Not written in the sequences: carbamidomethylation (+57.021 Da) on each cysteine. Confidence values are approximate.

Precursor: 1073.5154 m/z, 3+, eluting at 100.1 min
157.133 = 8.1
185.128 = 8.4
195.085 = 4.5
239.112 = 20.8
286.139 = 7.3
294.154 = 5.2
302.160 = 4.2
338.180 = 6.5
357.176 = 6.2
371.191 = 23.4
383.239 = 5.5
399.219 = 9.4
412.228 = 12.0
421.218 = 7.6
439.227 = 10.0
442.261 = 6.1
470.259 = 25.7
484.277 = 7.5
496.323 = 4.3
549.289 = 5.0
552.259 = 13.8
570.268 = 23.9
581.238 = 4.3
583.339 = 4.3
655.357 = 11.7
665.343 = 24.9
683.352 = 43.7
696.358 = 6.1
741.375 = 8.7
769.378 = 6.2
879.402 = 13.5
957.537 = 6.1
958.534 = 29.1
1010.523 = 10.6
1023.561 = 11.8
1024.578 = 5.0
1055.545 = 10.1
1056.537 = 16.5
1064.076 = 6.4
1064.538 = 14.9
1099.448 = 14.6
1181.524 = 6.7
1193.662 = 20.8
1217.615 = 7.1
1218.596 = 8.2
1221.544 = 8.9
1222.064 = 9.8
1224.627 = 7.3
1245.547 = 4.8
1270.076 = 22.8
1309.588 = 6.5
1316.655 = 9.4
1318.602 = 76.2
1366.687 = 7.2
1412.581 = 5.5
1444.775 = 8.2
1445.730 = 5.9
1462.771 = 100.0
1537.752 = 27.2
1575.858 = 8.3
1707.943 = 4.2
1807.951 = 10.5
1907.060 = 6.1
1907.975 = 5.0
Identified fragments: 412.228 is y3 | 549.289 is y4 | 696.358 is y5 | 1010.523 is y7 | 1224.627 is y9 | 1537.752 is y12 | 769.378 is y12++ | 1221.544 is y20++ | 1270.076 is y21++ | 1318.602 is y22++ | 185.128 is b2 | 399.219 is b4 | 470.259 is b5 | 583.339 is b6 | 1309.588 is y22-H2O++ | 157.133 is a2 | 442.261 is a5 | 286.139 is internal VDA | 581.238 is internal PPPCE
Candidates, best first:
  AIVDALPPPCESACTVPTDVDKWFHHQK	0.90
Error: -2.5 ppm | Share of listed intensity explained: 31% | Bond coverage: 12 of 27 | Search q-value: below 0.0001 | Protein: Inorganic pyrophosphatase (PPA1, Q15181) | Residues: 261-288 | Precursor neutral mass: 3217.524 Da

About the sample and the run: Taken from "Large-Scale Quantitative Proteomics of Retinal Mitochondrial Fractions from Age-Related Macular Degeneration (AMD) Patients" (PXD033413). Sample from Homo sapiens. Recorded for this sample: material: retinal pigment epithelium, organelle-enriched fraction; clinical group: early AMD (Minnesota Grading System stage 2). The sample was digested using trypsin. Tandem mass spectra were obtained on Orbitrap Fusion Lumos.